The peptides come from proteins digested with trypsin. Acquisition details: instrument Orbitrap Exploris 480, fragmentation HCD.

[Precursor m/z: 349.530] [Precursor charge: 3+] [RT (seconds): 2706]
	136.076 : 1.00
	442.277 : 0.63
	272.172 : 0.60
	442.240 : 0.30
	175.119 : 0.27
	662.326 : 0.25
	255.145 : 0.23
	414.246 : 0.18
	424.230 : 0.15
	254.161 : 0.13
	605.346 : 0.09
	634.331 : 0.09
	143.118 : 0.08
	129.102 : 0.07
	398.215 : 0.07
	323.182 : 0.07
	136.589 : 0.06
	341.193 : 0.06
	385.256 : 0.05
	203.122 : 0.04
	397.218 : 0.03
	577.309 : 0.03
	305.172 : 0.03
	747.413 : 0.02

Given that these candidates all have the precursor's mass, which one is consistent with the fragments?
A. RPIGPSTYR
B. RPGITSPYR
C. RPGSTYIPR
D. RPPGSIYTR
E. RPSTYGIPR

Option E.

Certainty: confident
Peaks accounted for:
- 136.076: Y immonium
- 136.589: y2²⁺
- 175.119: y1
- 254.161: b2
- 255.145: y2-NH3
- 272.172: y2
- 323.182: b3-H2O
- 341.193: b3
- 385.256: y3
- 397.218: y7²⁺
- 414.246: a4
- 424.230: b4-H2O
- 442.240: b4
- 442.277: y4
- 605.346: y5
- 634.331: a6
- 662.326: b6